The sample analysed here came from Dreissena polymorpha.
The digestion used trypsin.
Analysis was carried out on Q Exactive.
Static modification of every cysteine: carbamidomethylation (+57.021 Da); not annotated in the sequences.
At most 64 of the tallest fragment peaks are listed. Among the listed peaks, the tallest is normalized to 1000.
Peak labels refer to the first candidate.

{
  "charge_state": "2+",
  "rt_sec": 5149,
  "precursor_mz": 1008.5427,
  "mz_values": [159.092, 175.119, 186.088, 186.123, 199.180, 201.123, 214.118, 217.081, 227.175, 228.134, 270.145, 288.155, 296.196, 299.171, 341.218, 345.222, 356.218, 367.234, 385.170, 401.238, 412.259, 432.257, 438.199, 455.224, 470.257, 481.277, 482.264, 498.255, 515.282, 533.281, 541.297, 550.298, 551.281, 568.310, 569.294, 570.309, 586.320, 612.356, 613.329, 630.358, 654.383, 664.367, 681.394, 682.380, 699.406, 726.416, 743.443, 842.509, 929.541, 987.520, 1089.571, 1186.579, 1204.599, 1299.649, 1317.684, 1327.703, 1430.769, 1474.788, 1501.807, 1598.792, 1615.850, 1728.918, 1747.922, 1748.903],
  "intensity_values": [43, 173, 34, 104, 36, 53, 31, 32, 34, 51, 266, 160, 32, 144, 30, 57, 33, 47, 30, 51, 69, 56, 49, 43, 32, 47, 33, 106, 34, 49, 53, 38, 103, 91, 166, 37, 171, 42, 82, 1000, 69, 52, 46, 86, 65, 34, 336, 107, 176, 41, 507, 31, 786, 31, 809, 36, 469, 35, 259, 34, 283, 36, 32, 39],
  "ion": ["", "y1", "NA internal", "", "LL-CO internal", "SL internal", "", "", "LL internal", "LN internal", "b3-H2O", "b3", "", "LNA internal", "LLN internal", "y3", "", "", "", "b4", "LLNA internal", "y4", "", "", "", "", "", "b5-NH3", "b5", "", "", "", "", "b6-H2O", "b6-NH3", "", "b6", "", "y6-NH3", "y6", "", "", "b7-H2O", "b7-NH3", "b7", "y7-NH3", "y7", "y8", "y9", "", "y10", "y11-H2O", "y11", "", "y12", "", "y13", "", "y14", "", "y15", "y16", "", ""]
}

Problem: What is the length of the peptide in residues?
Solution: Peptide length = 19 residues.

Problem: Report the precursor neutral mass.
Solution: Take the m/z, subtract 1.00728, multiply what remains by 2, and you get 2015.071 Da.

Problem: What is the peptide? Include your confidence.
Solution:
- SSLLNALLDCSVLPTSGIR | 99%

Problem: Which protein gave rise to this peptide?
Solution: Dynamin N-terminal domain-containing protein (DPMN_169964, A0A9D4DVC2), residues 91 to 109.

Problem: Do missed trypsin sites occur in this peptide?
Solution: No site was missed.